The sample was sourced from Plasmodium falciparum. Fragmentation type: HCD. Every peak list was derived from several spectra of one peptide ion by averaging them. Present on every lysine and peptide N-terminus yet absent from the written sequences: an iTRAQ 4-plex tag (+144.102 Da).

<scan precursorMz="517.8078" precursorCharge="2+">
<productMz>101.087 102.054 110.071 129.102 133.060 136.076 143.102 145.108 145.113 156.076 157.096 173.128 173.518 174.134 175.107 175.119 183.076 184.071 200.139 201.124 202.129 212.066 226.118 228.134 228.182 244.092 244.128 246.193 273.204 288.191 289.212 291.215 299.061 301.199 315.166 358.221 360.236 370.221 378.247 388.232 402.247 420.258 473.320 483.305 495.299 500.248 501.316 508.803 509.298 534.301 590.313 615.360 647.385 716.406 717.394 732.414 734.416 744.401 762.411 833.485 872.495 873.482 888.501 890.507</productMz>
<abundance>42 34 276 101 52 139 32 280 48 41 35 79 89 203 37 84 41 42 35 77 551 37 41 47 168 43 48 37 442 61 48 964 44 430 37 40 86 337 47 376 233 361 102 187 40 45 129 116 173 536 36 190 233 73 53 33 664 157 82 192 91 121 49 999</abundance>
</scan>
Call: GVSLNEK (0.99)
Modified residues: only the fixed ones; Elemental formula: C39[13C]6H79N11[15N]2O14; Calculated mass: 1033.6011 Da; Share of listed intensity explained: 70%; Residues the ladder does not order: none
Peak assignments:
ion	m/z
y1	291.215
y2	420.258
y3	534.301
y4	647.385
y5	734.416
y6	833.485
b1	202.129
b2	301.199
b3	388.232
b4	501.316
b5	615.360
b6	744.401
y2-H2O	402.247
y5-H2O	716.406
y5-NH3	717.394
b3-H2O	370.221
b4-H2O	483.305
a1	174.134
a2	273.204
a3	360.236
a4	473.320
precursor-H2O++	508.803
precursor-NH3++	509.298
internal SL-CO	173.128
internal LN-CO	200.139
internal SL	201.124
internal LN	228.134
internal NE	244.092
internal SLN	315.166
imm. E	102.054
tag ion	145.108